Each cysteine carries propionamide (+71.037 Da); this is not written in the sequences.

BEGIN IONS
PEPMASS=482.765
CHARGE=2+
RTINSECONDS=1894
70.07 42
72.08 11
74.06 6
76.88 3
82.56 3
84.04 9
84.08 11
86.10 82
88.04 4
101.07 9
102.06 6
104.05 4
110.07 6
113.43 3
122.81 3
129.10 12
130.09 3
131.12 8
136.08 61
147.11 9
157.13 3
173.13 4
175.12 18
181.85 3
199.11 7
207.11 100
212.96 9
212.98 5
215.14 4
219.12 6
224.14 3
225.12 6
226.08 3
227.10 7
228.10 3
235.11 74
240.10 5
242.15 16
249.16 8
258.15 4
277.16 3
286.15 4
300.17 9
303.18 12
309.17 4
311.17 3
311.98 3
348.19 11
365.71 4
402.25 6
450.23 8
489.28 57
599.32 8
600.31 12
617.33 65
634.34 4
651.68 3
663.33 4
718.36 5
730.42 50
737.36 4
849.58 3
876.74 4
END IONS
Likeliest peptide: AYLQSVQR
Reliability: 99%
Competing matches: none
Share of listed intensity explained: 73%
Cleavages seen: 6 of 7
Protein match: Lipase maturation factor 1 (LMF1, Q0P5C0)
Species: Bos taurus
Precursor neutral mass: 963.515 Da
Annotated peaks: 72.08 [immonium V], 84.04 [immonium Q-NH3], 86.10 [immonium L/I], 101.07 [immonium Q], 136.08 [immonium Y], 175.12 [y1], 207.11 [a2], 235.11 [b2], 242.15 [int LQ], 249.16 [int YL-CO], 277.16 [int YL], 286.15 [y2-NH3], 300.17 [y5-H2O 2+], 303.18 [y2], 309.17 [y5 2+], 348.19 [b3], 365.71 [y6 2+], 402.25 [y3], 489.28 [y4], 599.32 [y5-H2O], 600.31 [y5-NH3], 617.33 [y5], 730.42 [y6]

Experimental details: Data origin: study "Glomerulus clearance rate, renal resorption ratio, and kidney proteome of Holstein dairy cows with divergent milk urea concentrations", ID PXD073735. Sample source (organism): Bos taurus. Conditions of this sample: strain: German Holstein; material: kidney cortex and medulla; medium: total mixed ration, 15% crude protein. Protein digestion was performed with trypsin. The data come from Q Exactive HF.